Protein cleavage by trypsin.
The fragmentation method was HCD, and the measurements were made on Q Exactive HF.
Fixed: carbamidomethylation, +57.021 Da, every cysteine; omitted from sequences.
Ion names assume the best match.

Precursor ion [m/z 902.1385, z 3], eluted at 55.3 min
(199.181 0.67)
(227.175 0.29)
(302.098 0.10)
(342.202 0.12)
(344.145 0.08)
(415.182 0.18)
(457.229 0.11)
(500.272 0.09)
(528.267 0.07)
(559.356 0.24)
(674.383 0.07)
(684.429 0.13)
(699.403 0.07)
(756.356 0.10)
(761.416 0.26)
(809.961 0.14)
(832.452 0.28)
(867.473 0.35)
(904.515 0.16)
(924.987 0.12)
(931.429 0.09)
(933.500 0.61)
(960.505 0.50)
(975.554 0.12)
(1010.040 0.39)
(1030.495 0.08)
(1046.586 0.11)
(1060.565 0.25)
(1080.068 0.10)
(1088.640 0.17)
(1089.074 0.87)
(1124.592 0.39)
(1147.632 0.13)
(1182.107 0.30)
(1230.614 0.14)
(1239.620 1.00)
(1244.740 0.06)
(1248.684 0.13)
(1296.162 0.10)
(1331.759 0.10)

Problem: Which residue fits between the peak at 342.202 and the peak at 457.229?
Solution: The distance between the peaks is 115.027, which fits the residue mass of aspartate (D), 115.027.

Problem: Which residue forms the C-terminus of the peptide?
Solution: That is arginine (R).

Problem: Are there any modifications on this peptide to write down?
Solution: None.

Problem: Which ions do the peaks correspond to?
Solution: 1239.620 -> y24++, 1089.074 -> y21++, 199.181 -> a2, 933.500 -> y9, 960.505 -> y18++, 1124.592 -> y22++, 1010.040 -> y19++, 867.473 -> y16++, 1182.107 -> y23++, 227.175 -> b2, 832.452 -> y8, 761.416 -> y7, 1060.565 -> y20++, 559.356 -> y5, 415.182 -> int(LDDA), 809.961 -> y15++, 1230.614 -> y24-H2O++, 1147.632 -> y11, 1248.684 -> y12, 342.202 -> b3, 924.987 -> y17++, 1046.586 -> y10, 457.229 -> b4, 1080.068 -> y21-H2O++, 302.098 -> int(DDA), 1296.162 -> y25++, 500.272 -> a5, 344.145 -> int(LDD), 674.383 -> y6, 528.267 -> b5

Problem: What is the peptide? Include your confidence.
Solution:
1. LLDDAGTVADDRTLTTITASDLLASR, 99%